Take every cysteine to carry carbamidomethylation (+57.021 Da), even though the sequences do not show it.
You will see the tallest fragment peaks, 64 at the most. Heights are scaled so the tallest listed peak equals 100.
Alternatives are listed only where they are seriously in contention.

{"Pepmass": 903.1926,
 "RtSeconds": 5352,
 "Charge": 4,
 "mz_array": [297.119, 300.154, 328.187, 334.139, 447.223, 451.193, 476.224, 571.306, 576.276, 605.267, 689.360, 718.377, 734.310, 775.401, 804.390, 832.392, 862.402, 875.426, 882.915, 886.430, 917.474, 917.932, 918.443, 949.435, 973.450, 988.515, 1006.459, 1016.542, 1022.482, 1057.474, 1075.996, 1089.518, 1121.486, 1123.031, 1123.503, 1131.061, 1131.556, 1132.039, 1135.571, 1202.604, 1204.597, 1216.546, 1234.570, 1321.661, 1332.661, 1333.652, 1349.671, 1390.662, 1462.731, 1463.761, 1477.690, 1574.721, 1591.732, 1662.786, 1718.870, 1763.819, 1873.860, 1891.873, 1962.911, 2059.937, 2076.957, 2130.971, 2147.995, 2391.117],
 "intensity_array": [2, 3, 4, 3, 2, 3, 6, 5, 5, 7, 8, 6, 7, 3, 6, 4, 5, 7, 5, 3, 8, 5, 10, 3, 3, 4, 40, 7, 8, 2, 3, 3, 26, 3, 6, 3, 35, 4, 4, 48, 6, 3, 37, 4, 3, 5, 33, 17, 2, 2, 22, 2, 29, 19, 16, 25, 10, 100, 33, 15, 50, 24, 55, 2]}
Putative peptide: DVIKDFGQIDAFIANAGATANSGVIDGSKEEWDR - 0.99
Modifications: none | Chemical formula: C157H241N43O55 | Bond coverage: 26 of 33 | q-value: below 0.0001 | From protein: L-xylulose reductase (SMACR_05842, A0A8S8ZL83) | Residues: 97-130 | Organism: Sordaria macrospora | Precursor neutral mass: 3608.741 Da | Residues the ladder does not order: D1-I3, K4-D5, Q8-I9, G23-V24, W32-R34
Matched peaks:
300.154	internal-IDA
328.187	b3
334.139	internal-DAF
447.223	internal-IDAF
476.224	y3
571.306	b5
605.267	y4
718.377	b6
734.310	y5
775.401	b7
862.402	y6
886.430	b8-NH3
917.932	y17²⁺
949.435	y7
973.450	y19-NH3²⁺
1006.459	y8
1016.542	b9
1121.486	y9
1131.556	b10
1202.604	b11
1216.546	y10-H2O
1234.570	y10
1349.671	b12
1390.662	y12
1477.690	y13
1574.721	y14-NH3
1591.732	y14
1662.786	y15
1718.870	b16
1763.819	y16
1873.860	y18-H2O
1891.873	y18
1962.911	y19
2059.937	y20-NH3
2076.957	y20
2130.971	y21-NH3
2147.995	y21
2391.117	y23-NH3

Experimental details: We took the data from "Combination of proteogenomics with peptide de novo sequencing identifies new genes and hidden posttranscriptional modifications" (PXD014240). The material is from Sordaria macrospora. Conditions of this sample: strain: R19027 (wild type); genotype: wild type; genome: PRJNA391581; material: mycelium; time: 7 days; medium: BMM liquid medium; method: trypsin digestion, pH 8. Proteolysis was carried out with trypsin.